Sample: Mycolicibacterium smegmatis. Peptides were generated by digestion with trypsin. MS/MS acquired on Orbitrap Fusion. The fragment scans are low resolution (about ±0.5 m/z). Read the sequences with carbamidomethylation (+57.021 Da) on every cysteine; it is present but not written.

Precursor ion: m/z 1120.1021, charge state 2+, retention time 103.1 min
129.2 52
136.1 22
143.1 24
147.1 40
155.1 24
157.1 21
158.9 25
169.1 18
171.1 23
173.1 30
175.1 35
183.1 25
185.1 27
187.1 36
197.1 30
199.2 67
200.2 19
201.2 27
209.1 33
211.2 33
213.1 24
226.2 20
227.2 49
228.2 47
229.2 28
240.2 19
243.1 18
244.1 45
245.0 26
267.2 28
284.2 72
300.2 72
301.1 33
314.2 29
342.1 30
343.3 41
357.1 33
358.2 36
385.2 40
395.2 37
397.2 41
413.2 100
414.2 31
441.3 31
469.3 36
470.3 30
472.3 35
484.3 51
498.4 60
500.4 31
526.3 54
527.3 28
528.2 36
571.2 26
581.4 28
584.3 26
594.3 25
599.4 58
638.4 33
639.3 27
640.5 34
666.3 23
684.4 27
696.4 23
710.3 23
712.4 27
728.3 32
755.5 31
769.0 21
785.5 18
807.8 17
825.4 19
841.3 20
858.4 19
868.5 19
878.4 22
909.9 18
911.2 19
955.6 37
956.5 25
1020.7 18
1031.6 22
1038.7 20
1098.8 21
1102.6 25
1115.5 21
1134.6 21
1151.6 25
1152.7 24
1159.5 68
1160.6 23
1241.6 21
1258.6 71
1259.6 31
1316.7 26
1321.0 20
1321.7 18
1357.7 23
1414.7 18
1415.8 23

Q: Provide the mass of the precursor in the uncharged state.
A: Result 2238.190 Da; calc: (m/z − 1.00728) × 2.

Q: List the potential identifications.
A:
* LIEGLLDAGVVGFNLEDTVHK - 0.99

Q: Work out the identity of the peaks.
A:
y1 +K 147.1
y2 +H 284.2
y4 +TV 484.3
y5 +D 599.4
y6 +E 728.3
y8 +NL 955.6
y9 +F 1102.6
y10 +G 1159.5
y11 +V 1258.6
y12 +V 1357.7
y13 +G 1414.7
b2 +LI 227.2
b4 +EG 413.2
b5 +L 526.3
b8 +LDA 825.4
y1-H2O 129.2
y2-NH3 267.2
y6-H2O 710.3
b2-H2O 209.1
b4-H2O 395.2
a2 199.2
a4 385.2
a5 498.4
b4 isotope 414.2
y8 isotope 956.5
y10 isotope 1160.6
y11 isotope 1259.6